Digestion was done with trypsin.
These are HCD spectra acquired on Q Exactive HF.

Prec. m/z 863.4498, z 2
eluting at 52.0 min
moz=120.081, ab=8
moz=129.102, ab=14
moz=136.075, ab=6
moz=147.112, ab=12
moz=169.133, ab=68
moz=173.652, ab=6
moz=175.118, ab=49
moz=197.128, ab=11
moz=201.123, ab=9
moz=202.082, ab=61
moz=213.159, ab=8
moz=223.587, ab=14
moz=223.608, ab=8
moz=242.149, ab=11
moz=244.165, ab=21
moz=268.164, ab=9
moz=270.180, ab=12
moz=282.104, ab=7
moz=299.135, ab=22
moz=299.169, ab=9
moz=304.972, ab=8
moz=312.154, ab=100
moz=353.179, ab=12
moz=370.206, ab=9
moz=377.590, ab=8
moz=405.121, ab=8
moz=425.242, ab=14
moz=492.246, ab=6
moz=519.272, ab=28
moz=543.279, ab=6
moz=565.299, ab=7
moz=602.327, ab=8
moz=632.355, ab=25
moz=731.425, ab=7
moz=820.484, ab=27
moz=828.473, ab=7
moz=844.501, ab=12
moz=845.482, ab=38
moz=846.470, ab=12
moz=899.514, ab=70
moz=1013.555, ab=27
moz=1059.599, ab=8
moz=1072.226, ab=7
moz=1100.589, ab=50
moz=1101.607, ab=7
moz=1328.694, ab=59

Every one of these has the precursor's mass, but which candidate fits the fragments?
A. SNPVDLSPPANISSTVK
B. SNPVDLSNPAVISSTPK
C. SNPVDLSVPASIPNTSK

B, peptide SNPVDLSNPAVISSTPK.

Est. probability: 99%
Identified fragments:
y1-18	129.102
y1	147.112
int PV-28	169.133
int PV	197.128
int LS	201.123
b2	202.082
int VI	213.159
y2	244.165
int PAV	268.164
b3-17	282.104
b3	299.135
int PVD	312.154
y5	519.272
y6	632.355
y7	731.425
y9	899.514
y10	1013.555
y11	1100.589
y13	1328.694